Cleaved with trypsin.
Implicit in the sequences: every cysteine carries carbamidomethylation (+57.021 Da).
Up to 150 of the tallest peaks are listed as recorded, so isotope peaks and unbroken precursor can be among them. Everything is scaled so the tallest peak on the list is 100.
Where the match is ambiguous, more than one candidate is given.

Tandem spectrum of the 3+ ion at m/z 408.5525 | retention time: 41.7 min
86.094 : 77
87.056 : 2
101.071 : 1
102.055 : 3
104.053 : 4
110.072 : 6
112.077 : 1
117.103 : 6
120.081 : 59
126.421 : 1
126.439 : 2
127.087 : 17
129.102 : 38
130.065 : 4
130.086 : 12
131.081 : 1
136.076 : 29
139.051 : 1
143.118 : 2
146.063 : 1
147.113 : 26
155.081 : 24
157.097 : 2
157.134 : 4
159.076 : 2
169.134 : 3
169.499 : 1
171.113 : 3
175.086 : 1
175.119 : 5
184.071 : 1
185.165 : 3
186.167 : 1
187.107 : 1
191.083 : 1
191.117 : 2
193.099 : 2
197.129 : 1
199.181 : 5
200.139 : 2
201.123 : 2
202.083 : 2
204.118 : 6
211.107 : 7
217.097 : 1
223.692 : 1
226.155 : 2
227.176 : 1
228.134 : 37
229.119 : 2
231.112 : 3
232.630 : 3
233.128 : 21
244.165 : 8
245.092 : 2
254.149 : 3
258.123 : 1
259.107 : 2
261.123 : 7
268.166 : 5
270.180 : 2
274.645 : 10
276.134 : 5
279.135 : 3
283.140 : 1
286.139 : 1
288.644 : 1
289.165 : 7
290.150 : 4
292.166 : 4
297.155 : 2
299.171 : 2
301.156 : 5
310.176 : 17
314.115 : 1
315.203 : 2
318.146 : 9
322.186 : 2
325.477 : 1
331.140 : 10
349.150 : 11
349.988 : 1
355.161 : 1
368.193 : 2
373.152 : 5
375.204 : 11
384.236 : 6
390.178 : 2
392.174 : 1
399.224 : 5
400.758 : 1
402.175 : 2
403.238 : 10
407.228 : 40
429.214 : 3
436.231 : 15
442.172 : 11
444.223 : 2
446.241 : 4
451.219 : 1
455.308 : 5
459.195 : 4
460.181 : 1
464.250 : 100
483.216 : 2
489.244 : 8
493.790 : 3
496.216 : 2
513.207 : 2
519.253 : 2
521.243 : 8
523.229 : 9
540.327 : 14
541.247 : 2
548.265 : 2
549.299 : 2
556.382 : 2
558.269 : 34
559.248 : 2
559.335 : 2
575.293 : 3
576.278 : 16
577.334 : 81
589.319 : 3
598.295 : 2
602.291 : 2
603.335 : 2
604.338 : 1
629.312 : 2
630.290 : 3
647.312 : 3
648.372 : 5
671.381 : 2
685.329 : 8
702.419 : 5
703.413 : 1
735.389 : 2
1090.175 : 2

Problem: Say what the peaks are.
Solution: 86.094 -> L/I immonium, 87.056 -> N immonium, 101.071 -> Q immonium, 120.081 -> F immonium, 127.087 -> internal-GP-CO, 129.102 -> y1-H2O, 130.086 -> y1-NH3, 131.081 -> internal-SA-CO, 136.076 -> Y immonium, 143.118 -> internal-LG-CO, 147.113 -> y1, 155.081 -> internal-GP, 159.076 -> internal-SA, 171.113 -> internal-LG, 184.071 -> internal-NS-H2O, 200.139 -> a2, 202.083 -> internal-NS, 204.118 -> y3^2+, 211.107 -> b2-NH3, 228.134 -> b2, 232.630 -> y4^2+, 233.128 -> internal-PY-CO, 261.123 -> internal-PY, 268.166 -> internal-LGP, 276.134 -> internal-QF, 292.166 -> y2-H2O, 310.176 -> y2, 318.146 -> internal-GPY, 331.140 -> internal-FNS-H2O, 349.150 -> internal-FNS, 375.204 -> b3, 390.178 -> internal-QFN, 446.241 -> y4-H2O, 464.250 -> y4, 489.244 -> b4, 558.269 -> b5-H2O, 559.248 -> b5-NH3, 576.278 -> b5, 577.334 -> y5, 630.290 -> b6-NH3, 647.312 -> b6, 648.372 -> y6

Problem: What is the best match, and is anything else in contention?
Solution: {"VQFNSALGPYK": "confident, 99%"}